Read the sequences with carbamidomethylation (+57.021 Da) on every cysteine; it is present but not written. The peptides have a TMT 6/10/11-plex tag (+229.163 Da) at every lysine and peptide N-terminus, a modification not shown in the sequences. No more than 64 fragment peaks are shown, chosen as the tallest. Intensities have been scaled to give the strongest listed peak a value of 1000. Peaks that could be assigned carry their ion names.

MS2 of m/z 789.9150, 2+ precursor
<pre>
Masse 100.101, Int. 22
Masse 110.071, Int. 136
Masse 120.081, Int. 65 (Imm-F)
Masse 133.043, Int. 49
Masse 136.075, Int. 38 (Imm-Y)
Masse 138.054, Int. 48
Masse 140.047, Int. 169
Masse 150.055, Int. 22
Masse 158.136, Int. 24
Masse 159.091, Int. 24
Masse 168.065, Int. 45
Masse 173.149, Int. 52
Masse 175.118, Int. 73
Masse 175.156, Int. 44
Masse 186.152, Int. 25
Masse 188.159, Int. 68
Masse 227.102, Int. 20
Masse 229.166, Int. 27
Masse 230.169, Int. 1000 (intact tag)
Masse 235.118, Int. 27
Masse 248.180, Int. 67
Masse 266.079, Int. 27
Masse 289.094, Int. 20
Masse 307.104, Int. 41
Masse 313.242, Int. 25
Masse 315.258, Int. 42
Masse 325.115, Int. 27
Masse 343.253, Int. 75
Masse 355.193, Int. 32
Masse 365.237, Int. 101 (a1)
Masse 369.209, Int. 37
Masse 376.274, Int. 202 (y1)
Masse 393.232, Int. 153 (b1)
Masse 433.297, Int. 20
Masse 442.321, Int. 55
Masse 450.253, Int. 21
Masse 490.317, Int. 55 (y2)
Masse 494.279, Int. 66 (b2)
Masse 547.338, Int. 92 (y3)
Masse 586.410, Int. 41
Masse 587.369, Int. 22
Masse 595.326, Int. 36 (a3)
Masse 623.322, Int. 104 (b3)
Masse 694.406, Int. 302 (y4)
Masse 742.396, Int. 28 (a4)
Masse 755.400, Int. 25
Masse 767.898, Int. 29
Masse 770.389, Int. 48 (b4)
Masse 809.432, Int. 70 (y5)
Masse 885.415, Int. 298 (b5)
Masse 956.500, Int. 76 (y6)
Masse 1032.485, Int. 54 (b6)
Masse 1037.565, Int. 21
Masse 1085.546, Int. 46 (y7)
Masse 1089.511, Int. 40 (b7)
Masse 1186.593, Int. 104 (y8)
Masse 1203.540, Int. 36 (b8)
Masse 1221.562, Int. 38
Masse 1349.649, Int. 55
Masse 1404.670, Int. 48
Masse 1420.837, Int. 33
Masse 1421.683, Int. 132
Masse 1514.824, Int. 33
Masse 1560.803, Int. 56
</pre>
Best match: YTEFDFGNK
Certainty: secure
Other contenders: none
Molecular formula: C68[13C]8H109N13[15N]2O21
Calculated monoisotopic mass: 1577.8132 Da
Error: +1.5 ppm
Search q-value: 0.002
Organism: Nematostella vectensis
Observed mass: 1577.815 Da
Termini: one end was not made by the enzyme
Order not fixed by the main ion series: none

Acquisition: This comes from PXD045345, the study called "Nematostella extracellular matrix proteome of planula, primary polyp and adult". The sample derives from Nematostella vectensis. Sample conditions: material: decellularized mesoglea (extracellular matrix). Protein cleavage by trypsin. The mass spectrometer used for acquisition was Q Exactive.